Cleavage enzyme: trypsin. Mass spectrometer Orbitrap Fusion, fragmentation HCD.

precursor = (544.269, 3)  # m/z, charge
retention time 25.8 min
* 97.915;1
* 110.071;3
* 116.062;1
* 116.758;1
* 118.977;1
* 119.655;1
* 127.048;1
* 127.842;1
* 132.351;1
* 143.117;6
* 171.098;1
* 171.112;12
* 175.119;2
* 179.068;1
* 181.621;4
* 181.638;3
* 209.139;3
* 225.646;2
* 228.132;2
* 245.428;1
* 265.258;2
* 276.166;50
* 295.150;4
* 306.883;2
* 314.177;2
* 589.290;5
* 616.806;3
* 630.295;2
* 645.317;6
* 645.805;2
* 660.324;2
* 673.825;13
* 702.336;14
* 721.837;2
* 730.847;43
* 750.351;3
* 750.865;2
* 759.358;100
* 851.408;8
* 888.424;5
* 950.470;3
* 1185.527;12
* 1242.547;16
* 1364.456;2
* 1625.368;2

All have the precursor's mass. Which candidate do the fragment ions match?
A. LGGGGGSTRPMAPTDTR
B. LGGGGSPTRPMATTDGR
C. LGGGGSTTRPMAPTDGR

A, sequence LGGGGGSTRPMAPTDTR. b and y ions matched in the spectrum: 14 for A, 8 for B and 8 for C.

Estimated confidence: high, 99%
Identified fragments:
| m/z | ion |
|---|---|
| 759.358 | y16^2 |
| 276.166 | y2 |
| 730.847 | y15^2 |
| 702.336 | y14^2 |
| 673.825 | y13^2 |
| 171.112 | b2 |
| 645.317 | y12^2 |
| 143.117 | a2 |
| 888.424 | y8 |
| 589.290 | y5 |
| 295.150 | y5^2 |
| 616.806 | y11^2 |
| 750.351 | y16-H2O^2 |
| 228.132 | b3 |
| 721.837 | y15-H2O^2 |
| 660.324 | y6 |
| 175.119 | y1 |